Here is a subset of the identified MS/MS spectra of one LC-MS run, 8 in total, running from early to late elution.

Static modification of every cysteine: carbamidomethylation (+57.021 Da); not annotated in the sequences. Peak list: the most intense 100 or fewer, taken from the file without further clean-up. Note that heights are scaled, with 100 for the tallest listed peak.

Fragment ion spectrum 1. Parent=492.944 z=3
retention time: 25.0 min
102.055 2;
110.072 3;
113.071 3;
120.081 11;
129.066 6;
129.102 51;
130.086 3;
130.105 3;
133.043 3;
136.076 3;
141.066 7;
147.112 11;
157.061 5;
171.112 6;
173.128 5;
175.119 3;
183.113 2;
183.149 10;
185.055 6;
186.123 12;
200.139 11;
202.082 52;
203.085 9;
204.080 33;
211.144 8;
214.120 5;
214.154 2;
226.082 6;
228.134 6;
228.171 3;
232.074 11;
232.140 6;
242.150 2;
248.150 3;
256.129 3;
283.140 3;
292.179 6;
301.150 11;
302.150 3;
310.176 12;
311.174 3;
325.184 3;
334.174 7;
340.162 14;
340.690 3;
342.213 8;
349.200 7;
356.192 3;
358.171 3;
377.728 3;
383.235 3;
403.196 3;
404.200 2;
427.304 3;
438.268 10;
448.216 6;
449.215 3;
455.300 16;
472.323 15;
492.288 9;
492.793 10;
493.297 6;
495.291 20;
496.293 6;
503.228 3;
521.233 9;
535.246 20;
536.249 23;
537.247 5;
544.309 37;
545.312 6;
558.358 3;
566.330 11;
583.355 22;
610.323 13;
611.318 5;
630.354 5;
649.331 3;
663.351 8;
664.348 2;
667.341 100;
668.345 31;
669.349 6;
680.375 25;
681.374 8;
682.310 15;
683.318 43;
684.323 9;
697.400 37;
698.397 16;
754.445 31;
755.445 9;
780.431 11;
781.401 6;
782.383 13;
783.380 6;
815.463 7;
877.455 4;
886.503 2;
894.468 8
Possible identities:
  KVNIQNIGDGKYK [99%]
Elemental formula: C65H109N19O20
Residues the ladder does not order: K1-V2
Ion assignments:
* 129.102 = y1-H2O
* 130.086 = y1-NH3
* 130.105 = y1-H2O iso1
* 136.076 = imm. Y
* 147.112 = y1
* 211.144 = b2-NH3
* 228.171 = b2
* 248.150 = y4++
* 292.179 = b5++
* 310.176 = y2
* 325.184 = b3-NH3
* 334.174 = y6++
* 340.690 = b6-NH3++
* 342.213 = b3
* 349.200 = b6++
* 356.192 = NIQ internal
* 358.171 = GDGK internal
* 427.304 = a4
* 438.268 = y3
* 455.300 = b4
* 495.291 = y4
* 496.293 = y4 iso1
* 566.330 = b5-NH3
* 583.355 = b5
* 610.323 = y5
* 649.331 = y6-H2O
* 667.341 = y6
* 668.345 = y6 iso1
* 669.349 = y6 iso2
* 680.375 = b6-NH3
* 681.374 = b6-NH3 iso1
* 697.400 = b6
* 780.431 = y7
* 894.468 = y8
Another precursor seems to contribute: SNVFSSEGR/2 at m/z 491.73, with y1 175.119, b2 202.082, y2 232.140, b3 301.150, b4 448.216, y5 535.246, y6 682.310

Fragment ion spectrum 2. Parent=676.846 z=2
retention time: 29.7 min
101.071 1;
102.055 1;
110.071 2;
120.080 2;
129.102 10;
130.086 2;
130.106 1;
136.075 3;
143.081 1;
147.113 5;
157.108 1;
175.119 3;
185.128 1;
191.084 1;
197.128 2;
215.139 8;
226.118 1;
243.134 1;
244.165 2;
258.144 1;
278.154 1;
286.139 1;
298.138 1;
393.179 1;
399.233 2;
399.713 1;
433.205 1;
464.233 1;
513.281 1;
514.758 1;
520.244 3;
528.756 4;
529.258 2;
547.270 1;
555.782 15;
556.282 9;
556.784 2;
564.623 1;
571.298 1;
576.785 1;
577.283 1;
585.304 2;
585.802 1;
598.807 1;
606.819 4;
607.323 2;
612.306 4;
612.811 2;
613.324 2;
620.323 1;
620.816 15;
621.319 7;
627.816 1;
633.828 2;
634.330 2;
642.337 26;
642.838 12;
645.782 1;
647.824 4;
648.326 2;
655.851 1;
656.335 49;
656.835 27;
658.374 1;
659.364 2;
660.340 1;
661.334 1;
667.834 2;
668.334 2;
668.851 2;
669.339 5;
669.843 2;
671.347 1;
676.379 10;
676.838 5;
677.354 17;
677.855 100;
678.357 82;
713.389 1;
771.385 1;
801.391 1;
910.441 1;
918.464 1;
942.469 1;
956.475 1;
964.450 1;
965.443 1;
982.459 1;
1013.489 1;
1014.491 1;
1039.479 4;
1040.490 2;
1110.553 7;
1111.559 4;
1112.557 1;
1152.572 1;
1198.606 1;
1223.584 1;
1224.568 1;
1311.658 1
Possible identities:
  EIPAERPYSYK [99%]
Elemental formula: C62H93N15O19
Residues the ladder does not order: E1-I2, E5-Y8, S9-Y10
Ion assignments:
* 102.055 = a1
* 129.102 = y1-H2O
* 130.086 = y1-NH3
* 130.106 = y1-H2O iso1
* 136.075 = imm. Y
* 147.113 = y1
* 215.139 = a2
* 243.134 = b2
* 298.138 = PAE internal
* 547.270 = y9-NH3++
* 555.782 = y9++
* 556.282 = y9++ iso1
* 556.784 = y9++ iso2
* 667.834 = prec-H2O++
* 668.334 = prec-NH3++
* 942.469 = y7
* 956.475 = b8
* 1013.489 = y8
* 1014.491 = y8 iso1
* 1110.553 = y9
* 1111.559 = y9 iso1
* 1112.557 = y9 iso2

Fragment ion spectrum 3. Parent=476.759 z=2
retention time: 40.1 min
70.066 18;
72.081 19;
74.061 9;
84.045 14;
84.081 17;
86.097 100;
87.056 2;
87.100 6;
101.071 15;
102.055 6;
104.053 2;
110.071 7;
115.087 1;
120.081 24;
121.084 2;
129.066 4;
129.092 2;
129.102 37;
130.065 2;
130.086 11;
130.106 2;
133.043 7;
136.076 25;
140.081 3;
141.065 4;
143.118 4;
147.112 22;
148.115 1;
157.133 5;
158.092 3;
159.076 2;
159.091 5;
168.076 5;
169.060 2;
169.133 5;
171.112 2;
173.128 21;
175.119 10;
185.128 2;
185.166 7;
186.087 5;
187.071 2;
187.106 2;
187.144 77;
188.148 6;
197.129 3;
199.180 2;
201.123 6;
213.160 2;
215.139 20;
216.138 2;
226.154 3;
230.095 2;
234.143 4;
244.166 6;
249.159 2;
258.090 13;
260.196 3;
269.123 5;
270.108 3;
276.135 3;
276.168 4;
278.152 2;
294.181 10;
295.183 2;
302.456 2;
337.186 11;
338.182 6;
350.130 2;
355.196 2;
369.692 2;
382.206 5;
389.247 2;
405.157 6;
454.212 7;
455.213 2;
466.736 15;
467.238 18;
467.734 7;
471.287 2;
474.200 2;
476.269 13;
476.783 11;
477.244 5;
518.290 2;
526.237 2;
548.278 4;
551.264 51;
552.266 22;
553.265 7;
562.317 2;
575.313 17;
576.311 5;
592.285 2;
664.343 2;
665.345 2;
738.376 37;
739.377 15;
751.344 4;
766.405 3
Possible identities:
  TLYGEITR [99%]
Elemental formula: C42H69N11O14
Organism: Nasonia vitripennis
Residues the ladder does not order: T1-L2
Ion assignments:
* 74.061 = a1
* 84.045 = imm. E-H2O
* 86.097 = imm. L/I
* 87.100 = imm. L/I iso1
* 102.055 = imm. E
* 136.076 = imm. Y
* 158.092 = y1-NH3
* 175.119 = y1
* 187.144 = a2
* 188.148 = a2 iso1
* 197.129 = b2-H2O
* 215.139 = b2
* 276.168 = y2
* 369.692 = y6++
* 389.247 = y3
* 518.290 = y4
* 575.313 = y5
* 576.311 = y5 iso1
* 738.376 = y6
* 739.377 = y6 iso1

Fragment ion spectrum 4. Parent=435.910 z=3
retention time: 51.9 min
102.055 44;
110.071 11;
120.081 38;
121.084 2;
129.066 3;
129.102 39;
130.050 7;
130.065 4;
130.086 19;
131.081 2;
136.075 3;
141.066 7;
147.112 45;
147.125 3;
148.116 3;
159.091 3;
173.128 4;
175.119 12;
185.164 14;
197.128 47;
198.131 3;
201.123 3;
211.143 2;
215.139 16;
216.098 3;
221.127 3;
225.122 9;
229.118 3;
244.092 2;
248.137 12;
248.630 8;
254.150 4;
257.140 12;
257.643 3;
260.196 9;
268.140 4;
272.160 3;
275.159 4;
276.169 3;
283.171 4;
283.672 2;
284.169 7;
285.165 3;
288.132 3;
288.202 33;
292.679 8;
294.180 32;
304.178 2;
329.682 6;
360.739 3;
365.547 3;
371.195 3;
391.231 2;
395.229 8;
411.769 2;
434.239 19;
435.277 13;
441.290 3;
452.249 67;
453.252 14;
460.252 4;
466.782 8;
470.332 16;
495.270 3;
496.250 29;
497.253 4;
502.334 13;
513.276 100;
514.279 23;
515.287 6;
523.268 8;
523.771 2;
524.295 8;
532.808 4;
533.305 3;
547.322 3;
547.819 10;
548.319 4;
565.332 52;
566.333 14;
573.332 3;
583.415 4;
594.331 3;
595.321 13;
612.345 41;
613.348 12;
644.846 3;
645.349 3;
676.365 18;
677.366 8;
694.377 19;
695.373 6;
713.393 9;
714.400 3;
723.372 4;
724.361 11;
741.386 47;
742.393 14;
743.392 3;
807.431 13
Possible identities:
  QRLDVELGTFK [99%]
Elemental formula: C58H96N16O18
Organism: Nasonia vitripennis
Residues the ladder does not order: Q1-R2, L3-D4
Ion assignments:
* 102.055 = imm. E
* 120.081 = imm. F
* 121.084 = imm. F iso1
* 129.102 = y1-H2O
* 130.086 = y1-NH3
* 147.112 = y1
* 148.116 = y1 iso1
* 201.123 = LD-CO internal
* 229.118 = LD internal
* 248.137 = b4-H2O++
* 248.630 = b4-NH3++
* 254.150 = LGT-H2O internal
* 257.140 = b4++
* 257.643 = b4++ iso1
* 268.140 = b2-NH3
* 272.160 = LGT internal
* 276.169 = y2-H2O
* 283.171 = y5++
* 283.672 = y5++ iso1
* 285.165 = b2
* 294.180 = y2
* 371.195 = b6++
* 395.229 = y3
* 434.239 = y4-H2O
* 452.249 = y4
* 453.252 = y4 iso1
* 495.270 = b4-H2O
* 496.250 = b4-NH3
* 497.253 = b4-NH3 iso1
* 513.276 = b4
* 514.279 = b4 iso1
* 515.287 = b4 iso2
* 547.322 = y5-H2O
* 565.332 = y5
* 566.333 = y5 iso1
* 594.331 = b5-H2O
* 595.321 = b5-NH3
* 612.345 = b5
* 613.348 = b5 iso1
* 676.365 = y6-H2O
* 677.366 = y6-H2O iso1
* 694.377 = y6
* 713.393 = a6
* 714.400 = a6 iso1
* 723.372 = b6-H2O
* 724.361 = b6-NH3
* 741.386 = b6
* 742.393 = b6 iso1
* 743.392 = b6 iso2

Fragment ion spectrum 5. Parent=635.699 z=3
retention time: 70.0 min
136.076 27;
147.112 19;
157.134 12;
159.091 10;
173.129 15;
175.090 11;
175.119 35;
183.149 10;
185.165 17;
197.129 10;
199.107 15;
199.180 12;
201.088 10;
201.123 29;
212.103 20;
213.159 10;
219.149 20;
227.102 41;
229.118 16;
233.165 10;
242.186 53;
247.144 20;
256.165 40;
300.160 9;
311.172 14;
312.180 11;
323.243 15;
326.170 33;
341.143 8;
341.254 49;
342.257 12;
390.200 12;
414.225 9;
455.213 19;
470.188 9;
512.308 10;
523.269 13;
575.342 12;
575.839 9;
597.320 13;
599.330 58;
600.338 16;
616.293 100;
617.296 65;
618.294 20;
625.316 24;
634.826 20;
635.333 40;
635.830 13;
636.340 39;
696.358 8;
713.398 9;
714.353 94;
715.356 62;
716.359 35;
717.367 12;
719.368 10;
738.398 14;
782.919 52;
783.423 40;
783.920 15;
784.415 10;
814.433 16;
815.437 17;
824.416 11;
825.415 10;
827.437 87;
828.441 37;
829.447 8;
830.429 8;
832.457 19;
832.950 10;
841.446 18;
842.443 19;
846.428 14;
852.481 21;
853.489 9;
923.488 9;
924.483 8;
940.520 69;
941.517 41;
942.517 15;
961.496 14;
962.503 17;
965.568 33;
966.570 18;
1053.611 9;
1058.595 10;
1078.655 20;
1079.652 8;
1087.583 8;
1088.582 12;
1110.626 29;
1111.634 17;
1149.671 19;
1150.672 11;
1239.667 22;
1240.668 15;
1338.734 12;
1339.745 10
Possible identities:
  LKVPEVEGLIIDSSIHR [99%]
Elemental formula: C85H145N23O26
Organism: Nasonia vitripennis
Residues the ladder does not order: L1-K2, P4-E5, S13-I15
Ion assignments:
* 173.129 = SI-CO internal
* 175.119 = y1
* 197.129 = VP internal
* 199.107 = PE-CO internal
* 201.123 = SI internal
* 227.102 = PE internal
* 242.186 = b2
* 312.180 = y2
* 323.243 = b3-H2O
* 326.170 = VPE internal
* 341.254 = b3
* 342.257 = b3 iso1
* 414.225 = y7++
* 455.213 = PEVE internal
* 599.330 = y5
* 600.338 = y5 iso1
* 625.316 = PEVEGL internal
* 714.353 = y6
* 715.356 = y6 iso1
* 716.359 = y6 iso2
* 717.367 = y6 iso3
* 782.919 = y14++
* 783.423 = y14++ iso1
* 783.920 = y14++ iso2
* 827.437 = y7
* 828.441 = y7 iso1
* 829.447 = y7 iso2
* 832.457 = y15++
* 852.481 = b8
* 853.489 = b8 iso1
* 923.488 = y8-NH3
* 940.520 = y8
* 941.517 = y8 iso1
* 942.517 = y8 iso2
* 965.568 = b9
* 966.570 = b9 iso1
* 1053.611 = y9
* 1078.655 = b10
* 1079.652 = b10 iso1
* 1110.626 = y10
* 1111.634 = y10 iso1
* 1239.667 = y11
* 1240.668 = y11 iso1
* 1338.734 = y12
* 1339.745 = y12 iso1
Another precursor seems to contribute: DLKLENAGVFVVPENEK/3 at m/z 634.34, with y1 147.112, b2 229.118, y3 390.200, y5 616.293, b7 784.415, y7 814.433, b8 841.446, y8 961.496, b10 1087.583

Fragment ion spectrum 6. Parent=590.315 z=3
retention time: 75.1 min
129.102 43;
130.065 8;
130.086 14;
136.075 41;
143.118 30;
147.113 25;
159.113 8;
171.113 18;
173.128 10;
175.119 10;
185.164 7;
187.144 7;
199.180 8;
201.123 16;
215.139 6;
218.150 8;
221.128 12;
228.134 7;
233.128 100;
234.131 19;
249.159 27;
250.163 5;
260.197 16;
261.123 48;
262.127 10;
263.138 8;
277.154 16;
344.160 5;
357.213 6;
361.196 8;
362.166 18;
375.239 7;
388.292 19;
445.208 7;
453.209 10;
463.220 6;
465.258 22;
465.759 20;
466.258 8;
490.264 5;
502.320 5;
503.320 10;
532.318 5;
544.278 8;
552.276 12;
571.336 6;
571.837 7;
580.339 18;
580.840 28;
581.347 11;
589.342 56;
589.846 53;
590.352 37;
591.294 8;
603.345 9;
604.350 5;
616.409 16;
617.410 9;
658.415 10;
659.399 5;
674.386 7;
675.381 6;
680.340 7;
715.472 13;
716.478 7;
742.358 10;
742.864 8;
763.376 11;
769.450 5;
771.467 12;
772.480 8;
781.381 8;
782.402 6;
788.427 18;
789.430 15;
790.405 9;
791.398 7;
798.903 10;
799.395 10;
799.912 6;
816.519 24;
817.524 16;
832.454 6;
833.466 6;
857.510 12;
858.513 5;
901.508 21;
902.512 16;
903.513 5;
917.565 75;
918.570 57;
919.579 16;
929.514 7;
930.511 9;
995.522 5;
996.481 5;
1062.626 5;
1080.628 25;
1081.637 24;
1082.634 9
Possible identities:
  HTDVVQTMAQGVLELK [90%]
Elemental formula: C76H129N21O25S
Organism: Nasonia vitripennis
Residues the ladder does not order: H1-V4, A9-Q10, G11-V12, L13-E14
Ion assignments:
* 129.102 = y1-H2O
* 130.086 = y1-NH3
* 147.113 = y1
* 260.197 = y2
* 453.209 = b4
* 502.320 = y4
* 552.276 = b5
* 658.415 = y6
* 680.340 = b6
* 763.376 = b7-H2O
* 769.450 = y7-NH3
* 781.381 = b7
* 857.510 = y8
* 858.513 = y8 iso1
Another precursor seems to contribute: LYLNALDSLR/2 at m/z 589.33, with y1 175.119, b2 277.154, y4 490.264, y5 603.345, y6 674.386, y7 788.427, y8 901.508

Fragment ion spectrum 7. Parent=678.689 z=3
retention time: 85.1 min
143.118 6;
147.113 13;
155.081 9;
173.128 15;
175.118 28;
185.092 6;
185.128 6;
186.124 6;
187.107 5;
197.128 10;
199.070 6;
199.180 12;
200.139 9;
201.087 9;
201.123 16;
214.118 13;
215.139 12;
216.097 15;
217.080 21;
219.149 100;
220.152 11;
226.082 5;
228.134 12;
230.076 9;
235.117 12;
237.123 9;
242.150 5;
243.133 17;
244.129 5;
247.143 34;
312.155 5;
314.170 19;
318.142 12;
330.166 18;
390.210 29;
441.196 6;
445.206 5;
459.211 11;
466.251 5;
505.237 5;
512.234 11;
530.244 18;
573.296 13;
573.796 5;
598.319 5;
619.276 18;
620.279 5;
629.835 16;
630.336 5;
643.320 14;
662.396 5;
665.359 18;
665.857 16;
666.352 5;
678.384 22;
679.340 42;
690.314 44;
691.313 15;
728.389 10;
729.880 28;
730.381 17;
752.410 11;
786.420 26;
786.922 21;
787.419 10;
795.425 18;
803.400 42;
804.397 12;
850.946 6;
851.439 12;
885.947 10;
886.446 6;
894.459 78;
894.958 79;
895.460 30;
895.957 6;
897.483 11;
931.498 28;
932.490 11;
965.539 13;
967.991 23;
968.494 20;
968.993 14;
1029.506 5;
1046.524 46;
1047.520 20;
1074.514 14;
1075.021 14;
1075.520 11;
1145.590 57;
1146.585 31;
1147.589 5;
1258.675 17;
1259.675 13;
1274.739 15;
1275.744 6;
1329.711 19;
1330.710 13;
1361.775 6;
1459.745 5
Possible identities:
  VFSELEAIVDKLANDSQR [99%]
Elemental formula: C88H144N24O31
Residues the ladder does not order: S16-Q17
Ion assignments:
* 175.118 = y1
* 185.128 = AI internal
* 199.070 = SE-H2O internal
* 201.087 = EA internal
* 215.139 = EL-CO internal
* 216.097 = SQ internal
* 217.080 = SE internal
* 219.149 = a2
* 220.152 = a2 iso1
* 230.076 = ND internal
* 243.133 = EL internal
* 244.129 = DK internal
* 247.143 = b2
* 312.155 = SEL-H2O internal
* 314.170 = LEA internal
* 330.166 = SEL internal
* 390.210 = y3
* 445.206 = b4-H2O
* 459.211 = SELE internal
* 466.251 = y8++
* 505.237 = y4
* 573.296 = y10++
* 573.796 = y10++ iso1
* 619.276 = y5
* 620.279 = y5 iso1
* 629.835 = y11++
* 630.336 = y11++ iso1
* 665.359 = y12++
* 665.857 = y12++ iso1
* 690.314 = y6
* 691.313 = y6 iso1
* 729.880 = y13++
* 730.381 = y13++ iso1
* 786.420 = y14++
* 786.922 = y14++ iso1
* 787.419 = y14++ iso2
* 803.400 = y7
* 804.397 = y7 iso1
* 850.946 = y15++
* 885.947 = y16-NH3++
* 886.446 = y16-NH3++ iso1
* 894.459 = y16++
* 894.958 = y16++ iso1
* 895.460 = y16++ iso2
* 895.957 = y16++ iso3
* 931.498 = y8
* 967.991 = y17++
* 968.494 = y17++ iso1
* 968.993 = y17++ iso2
* 1046.524 = y9
* 1047.520 = y9 iso1
* 1145.590 = y10
* 1146.585 = y10 iso1
* 1147.589 = y10 iso2
* 1258.675 = y11
* 1259.675 = y11 iso1
* 1329.711 = y12
* 1330.710 = y12 iso1

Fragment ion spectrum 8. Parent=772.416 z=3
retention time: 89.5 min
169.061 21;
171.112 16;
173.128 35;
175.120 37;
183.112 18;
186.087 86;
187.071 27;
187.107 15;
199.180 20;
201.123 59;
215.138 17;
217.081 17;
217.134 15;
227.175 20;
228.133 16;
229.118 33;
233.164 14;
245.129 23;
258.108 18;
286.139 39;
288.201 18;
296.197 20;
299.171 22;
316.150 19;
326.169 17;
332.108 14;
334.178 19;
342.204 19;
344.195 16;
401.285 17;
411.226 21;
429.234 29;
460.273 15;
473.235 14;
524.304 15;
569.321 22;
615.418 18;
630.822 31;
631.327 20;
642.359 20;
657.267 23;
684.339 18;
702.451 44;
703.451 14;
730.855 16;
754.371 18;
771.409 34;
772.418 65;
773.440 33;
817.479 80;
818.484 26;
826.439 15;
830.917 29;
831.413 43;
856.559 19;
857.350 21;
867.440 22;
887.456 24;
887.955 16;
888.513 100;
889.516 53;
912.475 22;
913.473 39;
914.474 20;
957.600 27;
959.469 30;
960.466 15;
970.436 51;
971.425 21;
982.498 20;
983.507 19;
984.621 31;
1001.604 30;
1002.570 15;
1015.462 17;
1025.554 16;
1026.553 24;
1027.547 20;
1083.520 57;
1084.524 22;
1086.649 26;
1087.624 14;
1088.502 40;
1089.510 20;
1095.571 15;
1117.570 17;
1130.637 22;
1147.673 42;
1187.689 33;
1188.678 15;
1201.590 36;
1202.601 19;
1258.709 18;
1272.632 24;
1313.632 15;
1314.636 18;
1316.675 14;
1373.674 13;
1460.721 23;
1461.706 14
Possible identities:
  LSLDLLSLSTALEQFDSHGLR [99%]
Elemental formula: C102H167N27O34
Residues the ladder does not order: L1-S2, L3-D4, S7-L8, S17-G19
Ion assignments:
* 173.128 = a2
* 175.120 = y1
* 183.112 = b2-H2O
* 201.123 = b2
* 288.201 = y2
* 296.197 = b3-H2O
* 316.150 = SLD internal
* 342.204 = LDL internal
* 411.226 = b4-H2O
* 429.234 = b4
* 524.304 = b5-H2O
* 569.321 = y5
* 684.339 = y6
* 730.855 = y13++
* 830.917 = y15++
* 831.413 = y7
* 887.456 = y16++
* 887.955 = y16++ iso1
* 959.469 = y8
* 960.466 = y8 iso1
* 1088.502 = y9
* 1089.510 = y9 iso1
* 1201.590 = y10
* 1202.601 = y10 iso1
* 1272.632 = y11
* 1373.674 = y12
* 1460.721 = y13

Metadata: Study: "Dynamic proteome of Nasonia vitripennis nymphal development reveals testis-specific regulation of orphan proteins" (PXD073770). The origin of the sample is Nasonia vitripennis. The proteins were cleaved with trypsin. Acquisition instrument: Q Exactive HF.